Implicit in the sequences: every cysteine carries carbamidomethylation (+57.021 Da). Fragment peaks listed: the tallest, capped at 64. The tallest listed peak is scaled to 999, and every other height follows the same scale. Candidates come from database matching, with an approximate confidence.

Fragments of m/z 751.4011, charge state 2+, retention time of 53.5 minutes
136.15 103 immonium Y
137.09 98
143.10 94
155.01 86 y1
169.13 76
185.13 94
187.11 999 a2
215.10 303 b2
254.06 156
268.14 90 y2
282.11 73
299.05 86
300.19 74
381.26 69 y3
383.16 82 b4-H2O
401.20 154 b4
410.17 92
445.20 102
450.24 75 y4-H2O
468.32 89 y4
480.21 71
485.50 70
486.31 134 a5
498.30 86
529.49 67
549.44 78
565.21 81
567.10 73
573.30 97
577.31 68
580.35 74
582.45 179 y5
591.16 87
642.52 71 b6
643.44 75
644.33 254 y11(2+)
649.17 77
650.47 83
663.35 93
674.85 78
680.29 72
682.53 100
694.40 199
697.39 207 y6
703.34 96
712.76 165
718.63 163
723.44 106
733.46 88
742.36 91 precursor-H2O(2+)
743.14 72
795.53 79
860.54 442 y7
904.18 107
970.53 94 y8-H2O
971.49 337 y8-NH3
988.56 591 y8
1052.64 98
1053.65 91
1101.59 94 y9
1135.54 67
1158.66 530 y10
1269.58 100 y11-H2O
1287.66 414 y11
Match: TLEGIQYDNSILK(+8.01), 99%
Precursor mass error: -2.6 ppm
Explained intensity: 60%
Backbone bonds with an ion: 11 of 12
From protein: Isoform 4 of Inhibitor of nuclear factor kappa-B kinase-interacting protein (IKBIP, Q70UQ0-4)
Position in protein: 324-336
Neutral mass: 1500.788 Da
Order not shown by the fragments: T1-L2

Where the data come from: Organism(s): Homo sapiens. Cleaved with trypsin. Spectra were acquired by HCD fragmentation; the instrument was Orbitrap Ascend. Fragment masses are of low resolution, good to about 0.5 m/z.